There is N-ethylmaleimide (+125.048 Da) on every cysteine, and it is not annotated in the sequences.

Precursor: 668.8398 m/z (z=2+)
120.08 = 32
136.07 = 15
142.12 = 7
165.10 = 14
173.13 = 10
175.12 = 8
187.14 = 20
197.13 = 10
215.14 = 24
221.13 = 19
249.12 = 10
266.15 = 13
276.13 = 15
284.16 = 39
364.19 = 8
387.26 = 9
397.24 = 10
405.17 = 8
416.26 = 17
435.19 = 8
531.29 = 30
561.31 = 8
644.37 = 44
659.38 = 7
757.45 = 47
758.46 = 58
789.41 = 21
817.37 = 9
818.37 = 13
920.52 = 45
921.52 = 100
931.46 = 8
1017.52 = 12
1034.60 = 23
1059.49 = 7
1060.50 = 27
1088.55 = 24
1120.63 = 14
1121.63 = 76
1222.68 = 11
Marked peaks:
120.08 → Imm-F
175.12 → y1
221.13 → a2
249.12 → b2
435.19 → b4
789.41 → y7
1017.52 → y9
1088.55 → y10
Candidates:
1) TFADIADSLDLR	90%
Formula: C58H93N15O21
Monoisotopic mass: 1335.6670 Da
Intensity explained: 15%
Protein's organism: Rhodotorula toruloides
Measured neutral mass: 1335.665 Da
Residues whose order the peaks leave open: T1-F2, A6-L11
Probably co-isolated: LTSLYLIDAVAR (2+, m/z 667.89): b2 215.14, y4 416.26, y5 531.29, y6 644.37, y7 757.45, y8 920.52, y10 1120.63

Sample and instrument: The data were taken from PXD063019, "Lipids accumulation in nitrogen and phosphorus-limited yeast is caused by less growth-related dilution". The study's record names Yarrowia lipolytica and Rhodotorula toruloides. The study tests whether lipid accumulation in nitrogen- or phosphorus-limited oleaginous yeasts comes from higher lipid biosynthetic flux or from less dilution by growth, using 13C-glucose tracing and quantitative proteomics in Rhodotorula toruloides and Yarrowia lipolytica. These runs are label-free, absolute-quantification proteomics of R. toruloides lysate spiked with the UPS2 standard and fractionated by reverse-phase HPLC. Sample details: strain: IFO0880; material: cells; method: label-free data-dependent acquisition, Orbitrap Fusion Lumos. enzyme=trypsin. The experiment used HCD for fragmentation.